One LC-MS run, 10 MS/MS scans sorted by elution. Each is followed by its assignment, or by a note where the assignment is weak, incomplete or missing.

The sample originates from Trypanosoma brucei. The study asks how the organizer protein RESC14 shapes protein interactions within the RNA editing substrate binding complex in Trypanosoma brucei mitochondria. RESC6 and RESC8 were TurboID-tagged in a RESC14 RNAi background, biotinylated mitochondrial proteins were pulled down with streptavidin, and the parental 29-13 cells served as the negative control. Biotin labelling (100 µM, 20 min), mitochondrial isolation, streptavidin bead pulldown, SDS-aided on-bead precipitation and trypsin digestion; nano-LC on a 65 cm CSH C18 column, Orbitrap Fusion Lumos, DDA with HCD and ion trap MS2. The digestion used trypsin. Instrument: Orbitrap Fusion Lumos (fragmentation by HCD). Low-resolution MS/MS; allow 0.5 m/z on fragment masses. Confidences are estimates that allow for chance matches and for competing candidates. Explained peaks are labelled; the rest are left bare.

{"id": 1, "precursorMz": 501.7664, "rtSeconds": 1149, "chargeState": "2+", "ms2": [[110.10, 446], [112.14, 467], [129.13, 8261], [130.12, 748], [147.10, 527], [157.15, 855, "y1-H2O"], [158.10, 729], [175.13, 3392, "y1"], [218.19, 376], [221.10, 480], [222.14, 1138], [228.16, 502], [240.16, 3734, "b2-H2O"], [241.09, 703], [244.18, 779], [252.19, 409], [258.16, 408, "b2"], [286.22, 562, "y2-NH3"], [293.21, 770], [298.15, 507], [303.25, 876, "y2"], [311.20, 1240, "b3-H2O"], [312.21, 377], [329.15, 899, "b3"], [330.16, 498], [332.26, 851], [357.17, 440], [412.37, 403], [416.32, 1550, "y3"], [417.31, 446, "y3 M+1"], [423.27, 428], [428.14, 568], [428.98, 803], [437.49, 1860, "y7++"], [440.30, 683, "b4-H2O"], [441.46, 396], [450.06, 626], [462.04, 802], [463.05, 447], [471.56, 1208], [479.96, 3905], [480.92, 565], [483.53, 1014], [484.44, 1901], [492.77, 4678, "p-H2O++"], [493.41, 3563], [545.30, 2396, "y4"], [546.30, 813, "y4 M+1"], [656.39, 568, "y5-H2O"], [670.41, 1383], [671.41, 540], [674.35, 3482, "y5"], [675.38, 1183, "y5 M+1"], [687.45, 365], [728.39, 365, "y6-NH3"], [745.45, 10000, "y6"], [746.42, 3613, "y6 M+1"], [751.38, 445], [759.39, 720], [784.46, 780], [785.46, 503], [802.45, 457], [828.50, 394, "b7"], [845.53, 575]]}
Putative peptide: EKAEELQR (very strong)
Formula: C41H71N13O16; Mass error: +4.1 ppm; Matched intensity: 52%; Source protein: GTP-binding protein, putative (Tb10.6k15.3230, Q38AM0); Residues: 320-327; Organism: Trypanosoma brucei; Order taken from the database: none

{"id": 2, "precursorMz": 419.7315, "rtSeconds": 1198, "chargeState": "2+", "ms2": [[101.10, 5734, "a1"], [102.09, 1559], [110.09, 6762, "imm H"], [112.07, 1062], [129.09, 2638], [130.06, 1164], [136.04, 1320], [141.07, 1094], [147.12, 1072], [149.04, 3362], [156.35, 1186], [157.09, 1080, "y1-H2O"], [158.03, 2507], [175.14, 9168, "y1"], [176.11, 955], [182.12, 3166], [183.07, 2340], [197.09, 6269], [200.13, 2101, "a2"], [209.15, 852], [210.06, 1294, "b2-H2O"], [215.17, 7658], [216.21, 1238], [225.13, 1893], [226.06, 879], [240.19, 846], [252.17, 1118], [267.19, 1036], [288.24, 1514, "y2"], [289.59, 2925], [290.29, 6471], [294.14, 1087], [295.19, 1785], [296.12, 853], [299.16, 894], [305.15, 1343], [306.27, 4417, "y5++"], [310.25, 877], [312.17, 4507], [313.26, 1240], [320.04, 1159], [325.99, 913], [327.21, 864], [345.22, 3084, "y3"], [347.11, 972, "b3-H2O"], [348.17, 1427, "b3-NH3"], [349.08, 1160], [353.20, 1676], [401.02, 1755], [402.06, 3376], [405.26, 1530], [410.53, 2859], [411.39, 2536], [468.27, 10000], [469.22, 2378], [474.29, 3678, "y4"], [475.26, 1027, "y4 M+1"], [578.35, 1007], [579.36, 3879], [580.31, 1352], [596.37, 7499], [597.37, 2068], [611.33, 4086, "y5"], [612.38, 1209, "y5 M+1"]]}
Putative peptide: QVHEGLR (strong)
Formula: C35H59N13O11; Mass error: +3.3 ppm; Matched intensity: 30%; Source protein: SAM-dependent MTase RsmB/NOP-type domain-containing protein (Tb11.01.8230, Q381D3); Residues: 469-475; Organism: Trypanosoma brucei; Order taken from the database: Q1-V2

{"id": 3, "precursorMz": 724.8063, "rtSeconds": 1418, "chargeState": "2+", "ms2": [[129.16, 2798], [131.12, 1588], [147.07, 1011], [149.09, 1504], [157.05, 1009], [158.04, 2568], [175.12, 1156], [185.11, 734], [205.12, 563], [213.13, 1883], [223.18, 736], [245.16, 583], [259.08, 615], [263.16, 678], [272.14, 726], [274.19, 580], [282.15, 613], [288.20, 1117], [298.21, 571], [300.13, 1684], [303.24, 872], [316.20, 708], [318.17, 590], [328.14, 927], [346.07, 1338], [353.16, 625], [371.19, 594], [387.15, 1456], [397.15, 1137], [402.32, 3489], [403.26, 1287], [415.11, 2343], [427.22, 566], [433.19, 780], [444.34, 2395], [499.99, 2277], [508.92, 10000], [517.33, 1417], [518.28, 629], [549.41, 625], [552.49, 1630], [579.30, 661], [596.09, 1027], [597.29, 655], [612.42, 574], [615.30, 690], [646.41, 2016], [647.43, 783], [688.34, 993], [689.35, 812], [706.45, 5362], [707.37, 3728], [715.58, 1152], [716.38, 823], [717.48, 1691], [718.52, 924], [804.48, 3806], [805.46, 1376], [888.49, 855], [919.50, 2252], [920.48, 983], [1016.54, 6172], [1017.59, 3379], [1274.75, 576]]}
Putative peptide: unidentified

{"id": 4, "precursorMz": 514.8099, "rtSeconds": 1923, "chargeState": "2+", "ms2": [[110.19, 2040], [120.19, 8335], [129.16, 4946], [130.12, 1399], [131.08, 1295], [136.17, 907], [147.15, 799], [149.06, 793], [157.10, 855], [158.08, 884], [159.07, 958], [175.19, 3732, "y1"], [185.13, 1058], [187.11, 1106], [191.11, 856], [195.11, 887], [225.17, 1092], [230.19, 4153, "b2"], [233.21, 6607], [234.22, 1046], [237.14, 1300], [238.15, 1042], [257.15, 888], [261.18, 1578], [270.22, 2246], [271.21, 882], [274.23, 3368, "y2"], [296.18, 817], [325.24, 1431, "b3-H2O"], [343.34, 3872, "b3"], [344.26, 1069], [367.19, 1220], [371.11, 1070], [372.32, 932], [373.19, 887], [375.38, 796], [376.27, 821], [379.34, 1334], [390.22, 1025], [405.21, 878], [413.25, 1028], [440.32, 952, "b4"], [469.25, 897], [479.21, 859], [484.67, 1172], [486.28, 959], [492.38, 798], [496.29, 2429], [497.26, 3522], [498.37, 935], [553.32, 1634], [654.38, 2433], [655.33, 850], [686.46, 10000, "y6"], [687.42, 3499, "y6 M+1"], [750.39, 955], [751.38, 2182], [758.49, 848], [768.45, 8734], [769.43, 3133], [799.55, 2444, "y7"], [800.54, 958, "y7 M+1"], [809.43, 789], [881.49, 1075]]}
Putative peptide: TKIPLSDVR (strong)
Formula: C45H81N13O14; Mass error: +2.6 ppm; Matched intensity: 28%; Source protein: Uncharacterized protein (Tb03.30P12.1020, Q57ZA6); Residues: 1015-1023; Organism: Trypanosoma brucei; Order taken from the database: T1-K2, L5-D7

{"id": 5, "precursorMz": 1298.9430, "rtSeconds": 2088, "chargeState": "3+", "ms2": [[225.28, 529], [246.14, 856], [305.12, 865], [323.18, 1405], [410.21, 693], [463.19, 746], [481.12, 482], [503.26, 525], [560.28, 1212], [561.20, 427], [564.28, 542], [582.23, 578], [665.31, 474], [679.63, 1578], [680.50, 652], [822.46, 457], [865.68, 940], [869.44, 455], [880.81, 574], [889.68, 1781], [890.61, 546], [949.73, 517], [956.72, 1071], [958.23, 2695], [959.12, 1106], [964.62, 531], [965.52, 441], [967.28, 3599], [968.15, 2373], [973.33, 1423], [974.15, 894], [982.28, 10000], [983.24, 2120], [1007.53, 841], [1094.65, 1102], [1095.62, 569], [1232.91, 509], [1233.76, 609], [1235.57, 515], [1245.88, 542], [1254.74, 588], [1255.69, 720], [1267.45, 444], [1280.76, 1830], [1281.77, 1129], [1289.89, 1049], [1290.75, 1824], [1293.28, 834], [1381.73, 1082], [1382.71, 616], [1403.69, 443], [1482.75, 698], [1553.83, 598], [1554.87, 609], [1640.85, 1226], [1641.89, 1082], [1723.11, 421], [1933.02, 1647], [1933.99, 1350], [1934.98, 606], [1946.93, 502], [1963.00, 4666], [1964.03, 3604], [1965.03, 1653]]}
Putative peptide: no confident match

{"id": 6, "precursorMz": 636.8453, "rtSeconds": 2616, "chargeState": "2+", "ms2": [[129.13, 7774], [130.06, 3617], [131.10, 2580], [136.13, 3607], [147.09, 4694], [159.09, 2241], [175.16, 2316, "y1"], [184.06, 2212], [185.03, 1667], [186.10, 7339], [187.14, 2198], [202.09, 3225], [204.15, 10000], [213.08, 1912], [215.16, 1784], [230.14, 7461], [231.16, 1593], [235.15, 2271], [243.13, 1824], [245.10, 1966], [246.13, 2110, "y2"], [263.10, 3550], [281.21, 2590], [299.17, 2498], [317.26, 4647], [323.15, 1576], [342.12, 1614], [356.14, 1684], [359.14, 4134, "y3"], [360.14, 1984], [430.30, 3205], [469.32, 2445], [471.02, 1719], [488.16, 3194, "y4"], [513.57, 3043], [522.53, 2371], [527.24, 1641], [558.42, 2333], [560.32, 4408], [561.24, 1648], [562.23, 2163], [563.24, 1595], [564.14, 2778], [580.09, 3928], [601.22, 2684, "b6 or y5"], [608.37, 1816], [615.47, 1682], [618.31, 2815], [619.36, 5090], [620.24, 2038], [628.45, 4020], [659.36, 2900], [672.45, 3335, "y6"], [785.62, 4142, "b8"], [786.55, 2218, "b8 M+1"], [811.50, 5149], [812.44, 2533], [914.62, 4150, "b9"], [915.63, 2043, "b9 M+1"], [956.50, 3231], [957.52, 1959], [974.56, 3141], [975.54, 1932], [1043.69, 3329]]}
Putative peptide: DLSVADALEIAR (strong)
Formula: C54H93N15O20; Mass error: +3.1 ppm; Matched intensity: 16%; Source protein: tRNA ligase phosphodiesterase domain-containing protein (Tb08.26A17.20, Q57XG4); Residues: 684-695; Organism: Trypanosoma brucei; Order taken from the database: D1-D6, A7-L8

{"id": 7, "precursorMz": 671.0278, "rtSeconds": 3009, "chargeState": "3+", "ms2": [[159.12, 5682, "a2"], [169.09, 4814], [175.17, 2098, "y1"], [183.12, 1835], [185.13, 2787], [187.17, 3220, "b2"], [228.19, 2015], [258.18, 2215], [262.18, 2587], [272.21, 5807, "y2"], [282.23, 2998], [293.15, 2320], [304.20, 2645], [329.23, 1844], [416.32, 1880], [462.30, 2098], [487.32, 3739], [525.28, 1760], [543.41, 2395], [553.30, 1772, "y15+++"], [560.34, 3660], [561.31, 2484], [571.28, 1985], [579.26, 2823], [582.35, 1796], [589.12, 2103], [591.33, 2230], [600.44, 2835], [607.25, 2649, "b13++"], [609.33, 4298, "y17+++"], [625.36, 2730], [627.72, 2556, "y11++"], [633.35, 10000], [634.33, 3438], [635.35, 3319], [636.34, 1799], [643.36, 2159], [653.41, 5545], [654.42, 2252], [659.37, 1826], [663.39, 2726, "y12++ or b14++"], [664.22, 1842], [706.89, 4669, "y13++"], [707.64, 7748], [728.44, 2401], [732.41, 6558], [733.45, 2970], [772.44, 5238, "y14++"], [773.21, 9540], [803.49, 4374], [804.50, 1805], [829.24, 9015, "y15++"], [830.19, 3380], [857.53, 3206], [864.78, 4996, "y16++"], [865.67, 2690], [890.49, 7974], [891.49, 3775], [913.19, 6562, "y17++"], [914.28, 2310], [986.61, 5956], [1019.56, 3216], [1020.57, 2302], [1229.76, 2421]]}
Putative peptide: VSPALMSAASSIPLREEPR (very strong)
Formula: C86H147N25O28S; Mass error: +2.4 ppm; Matched intensity: 27%; Source protein: DNA-directed DNA polymerase (Tb11.02.0770, Q386I5); Residues: 436-454; Organism: Trypanosoma brucei; Order taken from the database: V1-S2, S7-A8, A9-P13, L14-E17

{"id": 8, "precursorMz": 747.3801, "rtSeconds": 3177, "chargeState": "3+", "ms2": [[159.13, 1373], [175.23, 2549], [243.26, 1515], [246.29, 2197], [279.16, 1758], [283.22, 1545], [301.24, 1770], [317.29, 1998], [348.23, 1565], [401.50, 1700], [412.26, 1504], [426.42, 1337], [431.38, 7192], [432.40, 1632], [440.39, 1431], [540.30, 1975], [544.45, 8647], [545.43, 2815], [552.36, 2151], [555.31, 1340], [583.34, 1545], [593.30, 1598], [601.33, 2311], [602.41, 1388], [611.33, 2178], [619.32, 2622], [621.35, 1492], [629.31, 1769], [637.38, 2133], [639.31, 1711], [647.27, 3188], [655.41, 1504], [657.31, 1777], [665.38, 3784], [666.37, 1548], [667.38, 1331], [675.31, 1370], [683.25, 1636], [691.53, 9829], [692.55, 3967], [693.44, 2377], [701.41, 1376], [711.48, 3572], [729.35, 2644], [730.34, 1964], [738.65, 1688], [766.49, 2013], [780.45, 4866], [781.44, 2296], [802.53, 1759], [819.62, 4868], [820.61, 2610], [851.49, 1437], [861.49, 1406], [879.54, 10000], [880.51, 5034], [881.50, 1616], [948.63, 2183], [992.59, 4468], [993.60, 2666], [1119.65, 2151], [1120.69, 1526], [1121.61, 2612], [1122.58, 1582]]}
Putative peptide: unknown

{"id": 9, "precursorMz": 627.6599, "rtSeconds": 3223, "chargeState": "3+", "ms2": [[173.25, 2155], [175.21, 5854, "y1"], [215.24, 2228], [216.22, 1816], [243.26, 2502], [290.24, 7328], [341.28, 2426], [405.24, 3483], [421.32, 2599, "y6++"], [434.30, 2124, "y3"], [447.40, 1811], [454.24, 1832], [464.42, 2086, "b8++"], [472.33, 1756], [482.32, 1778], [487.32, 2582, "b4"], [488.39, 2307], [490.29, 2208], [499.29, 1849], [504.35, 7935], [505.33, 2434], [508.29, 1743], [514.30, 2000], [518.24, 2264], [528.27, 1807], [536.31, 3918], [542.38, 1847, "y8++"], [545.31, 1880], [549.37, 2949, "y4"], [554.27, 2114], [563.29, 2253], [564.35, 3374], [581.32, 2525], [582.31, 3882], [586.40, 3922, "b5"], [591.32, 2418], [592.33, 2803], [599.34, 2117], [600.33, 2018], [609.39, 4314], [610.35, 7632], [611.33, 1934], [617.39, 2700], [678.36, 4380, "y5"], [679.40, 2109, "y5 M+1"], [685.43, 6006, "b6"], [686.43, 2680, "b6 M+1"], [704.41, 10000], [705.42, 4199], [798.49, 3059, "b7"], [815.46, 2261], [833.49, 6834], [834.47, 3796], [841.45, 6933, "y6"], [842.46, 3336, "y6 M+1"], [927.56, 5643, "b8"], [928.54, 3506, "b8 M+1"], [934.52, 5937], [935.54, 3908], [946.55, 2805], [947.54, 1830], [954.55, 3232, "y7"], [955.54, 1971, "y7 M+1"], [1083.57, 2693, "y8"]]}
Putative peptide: DRNTVVLELYEDMKR (very strong)
Formula: C80H133N23O27S; Mass error: +6.2 ppm; Matched intensity: 33%; Source protein: Kinetoplast polyadenylation/uridylation factor 2 (Tb11.01.5980, Q381Z9); Residues: 602-616; Organism: Trypanosoma brucei; Order taken from the database: D1-T4, M13-K14

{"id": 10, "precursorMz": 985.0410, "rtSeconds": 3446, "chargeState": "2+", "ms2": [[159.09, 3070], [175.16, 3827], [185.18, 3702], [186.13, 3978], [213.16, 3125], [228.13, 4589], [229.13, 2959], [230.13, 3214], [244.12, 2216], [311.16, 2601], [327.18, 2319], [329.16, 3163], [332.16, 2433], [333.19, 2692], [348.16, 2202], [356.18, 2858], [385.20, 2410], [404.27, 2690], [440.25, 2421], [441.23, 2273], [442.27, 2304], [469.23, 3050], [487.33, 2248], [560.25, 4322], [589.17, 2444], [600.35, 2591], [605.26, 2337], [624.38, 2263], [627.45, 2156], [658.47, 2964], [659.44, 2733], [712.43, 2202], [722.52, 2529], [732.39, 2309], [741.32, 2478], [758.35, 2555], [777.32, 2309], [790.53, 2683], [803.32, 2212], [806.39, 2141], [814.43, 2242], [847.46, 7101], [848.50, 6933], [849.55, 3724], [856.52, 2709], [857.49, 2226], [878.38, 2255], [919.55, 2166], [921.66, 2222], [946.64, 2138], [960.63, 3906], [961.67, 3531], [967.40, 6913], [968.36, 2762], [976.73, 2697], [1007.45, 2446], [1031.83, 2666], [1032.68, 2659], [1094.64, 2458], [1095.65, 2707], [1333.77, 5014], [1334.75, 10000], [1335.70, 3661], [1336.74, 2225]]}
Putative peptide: no peptide assigned